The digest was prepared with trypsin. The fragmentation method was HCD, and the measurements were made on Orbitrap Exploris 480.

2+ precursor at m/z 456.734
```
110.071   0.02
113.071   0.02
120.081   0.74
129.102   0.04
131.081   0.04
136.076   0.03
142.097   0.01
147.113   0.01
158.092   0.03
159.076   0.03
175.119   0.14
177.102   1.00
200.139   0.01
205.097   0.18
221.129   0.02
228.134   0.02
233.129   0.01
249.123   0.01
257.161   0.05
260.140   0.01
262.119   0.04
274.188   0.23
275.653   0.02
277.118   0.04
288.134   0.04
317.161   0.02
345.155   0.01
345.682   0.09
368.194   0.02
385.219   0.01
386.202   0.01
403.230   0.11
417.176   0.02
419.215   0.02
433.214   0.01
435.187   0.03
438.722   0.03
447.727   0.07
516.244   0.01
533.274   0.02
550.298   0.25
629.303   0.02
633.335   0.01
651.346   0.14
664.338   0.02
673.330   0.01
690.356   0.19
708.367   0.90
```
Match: GFGTFEVR
Conf.: 99%
Chemical formula: C42H61N11O12
Cleavages seen: 6 of 7
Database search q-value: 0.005
Termini: one end was not made by the enzyme
Order not fixed by the main ion series: G1-F2
Fragment ions:
| m/z | ion |
|---|---|
| 120.08 | immonium F |
| 131.08 | int(GT-CO) |
| 158.09 | y1-NH3 |
| 159.08 | int(GT) |
| 175.12 | y1 |
| 177.10 | a2 |
| 205.10 | b2 |
| 221.13 | int(TF-CO) |
| 249.12 | int(TF) |
| 257.16 | y2-NH3 |
| 262.12 | b3 |
| 274.19 | y2 |
| 275.65 | y4^2 |
| 277.12 | int(FE) |
| 345.16 | b4-H2O |
| 345.68 | y6-H2O^2 |
| 385.22 | y3-H2O |
| 386.20 | y3-NH3 |
| 403.23 | y3 |
| 419.22 | y7-H2O^2 |
| 435.19 | int(GTFE) |
| 447.73 | precursor-H2O^2 |
| 533.27 | y4-NH3 |
| 550.30 | y4 |
| 633.34 | y5-H2O |
| 651.35 | y5 |
| 690.36 | y6-H2O |
| 708.37 | y6 |